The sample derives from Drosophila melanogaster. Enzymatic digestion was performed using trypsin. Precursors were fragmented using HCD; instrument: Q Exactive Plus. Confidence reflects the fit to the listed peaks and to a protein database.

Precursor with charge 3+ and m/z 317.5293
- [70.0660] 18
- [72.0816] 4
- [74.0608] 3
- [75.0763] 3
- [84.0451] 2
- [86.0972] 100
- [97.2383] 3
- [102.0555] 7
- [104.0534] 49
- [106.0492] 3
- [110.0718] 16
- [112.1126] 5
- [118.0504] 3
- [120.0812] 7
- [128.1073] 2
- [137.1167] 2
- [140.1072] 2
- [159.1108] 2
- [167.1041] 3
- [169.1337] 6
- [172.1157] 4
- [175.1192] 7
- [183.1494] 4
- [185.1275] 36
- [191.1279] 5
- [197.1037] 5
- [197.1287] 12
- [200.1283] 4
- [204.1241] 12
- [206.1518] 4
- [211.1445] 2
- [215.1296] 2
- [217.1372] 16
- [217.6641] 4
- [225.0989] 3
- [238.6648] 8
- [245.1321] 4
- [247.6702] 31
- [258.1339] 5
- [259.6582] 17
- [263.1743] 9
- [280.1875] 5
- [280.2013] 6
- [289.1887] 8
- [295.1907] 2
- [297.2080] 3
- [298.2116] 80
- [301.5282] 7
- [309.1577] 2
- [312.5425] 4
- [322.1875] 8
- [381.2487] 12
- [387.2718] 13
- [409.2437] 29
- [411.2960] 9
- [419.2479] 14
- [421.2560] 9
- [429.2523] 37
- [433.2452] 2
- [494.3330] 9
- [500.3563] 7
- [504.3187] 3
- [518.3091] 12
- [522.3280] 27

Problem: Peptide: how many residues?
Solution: The peptide is 7 residues long.

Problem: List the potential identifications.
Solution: LR(+10.01)ELMLR(+10.01)
Estimated probability: 99%

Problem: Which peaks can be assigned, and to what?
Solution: imm. E-H2O = 84.0451, imm. L/I = 86.0972, imm. E = 102.0555, imm. M = 104.0534, y1 = 185.1275, y3²⁺ = 215.1296, internal LM-CO = 217.1372, internal LM = 245.1321, b2-NH3 = 263.1743, b2 = 280.2013, y2 = 298.2116, a3 = 381.2487, b3 = 409.2437, y6²⁺ = 419.2479, y3 = 429.2523, a4 = 494.3330, b4-H2O = 504.3187, b4 = 522.3280